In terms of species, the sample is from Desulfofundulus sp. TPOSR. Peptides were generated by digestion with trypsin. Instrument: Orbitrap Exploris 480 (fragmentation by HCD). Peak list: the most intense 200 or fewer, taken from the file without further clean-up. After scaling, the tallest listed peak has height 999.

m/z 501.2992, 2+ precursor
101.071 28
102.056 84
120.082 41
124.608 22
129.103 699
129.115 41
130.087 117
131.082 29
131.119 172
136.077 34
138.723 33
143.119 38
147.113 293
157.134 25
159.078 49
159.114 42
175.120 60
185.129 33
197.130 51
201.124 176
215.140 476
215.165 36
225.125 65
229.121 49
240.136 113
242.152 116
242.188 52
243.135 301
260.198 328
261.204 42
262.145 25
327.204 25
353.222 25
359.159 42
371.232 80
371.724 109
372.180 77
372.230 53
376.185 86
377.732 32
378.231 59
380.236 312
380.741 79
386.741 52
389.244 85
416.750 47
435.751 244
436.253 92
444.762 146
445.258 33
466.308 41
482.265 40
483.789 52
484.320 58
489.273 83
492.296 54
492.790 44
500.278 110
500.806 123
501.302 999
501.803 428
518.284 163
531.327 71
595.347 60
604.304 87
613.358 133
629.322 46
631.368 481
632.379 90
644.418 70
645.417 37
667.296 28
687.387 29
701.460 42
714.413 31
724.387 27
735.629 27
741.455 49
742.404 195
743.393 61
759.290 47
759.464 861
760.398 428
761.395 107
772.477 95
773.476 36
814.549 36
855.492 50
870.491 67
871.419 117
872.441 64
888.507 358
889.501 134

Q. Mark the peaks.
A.
mz,ion
147.113,y1
260.198,y2
389.244,y3
518.284,y4
631.368,y5
759.464,y6
380.236,y6^2
888.507,y7
444.762,y7^2
243.135,b2
371.232,b3
484.320,b4
613.358,b5
742.404,b6
855.492,b7
129.103,y1-H2O
130.087,y1-NH3
242.188,y2-H2O
500.278,y4-H2O
741.455,y6-H2O
371.724,y6-NH3^2
870.491,y7-H2O
435.751,y7-H2O^2
225.125,b2-H2O
353.222,b3-H2O
466.308,b4-H2O
595.347,b5-H2O
724.387,b6-H2O
215.140,a2
492.296,precursor-H2O^2
492.790,precursor-NH3^2
501.302,precursor^2
372.180,internal LEE
102.056,immonium E
261.204,y2 isotope
380.741,y6^2 isotope
436.253,y7-H2O^2 isotope
501.803,precursor^2 isotope

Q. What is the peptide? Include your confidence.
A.
  LEKLEELK - confident, 99%

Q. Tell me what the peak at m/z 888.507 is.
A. m/z 888.507 is due to y7, that is, the last 7 residues (EKLEELK), charge 1+.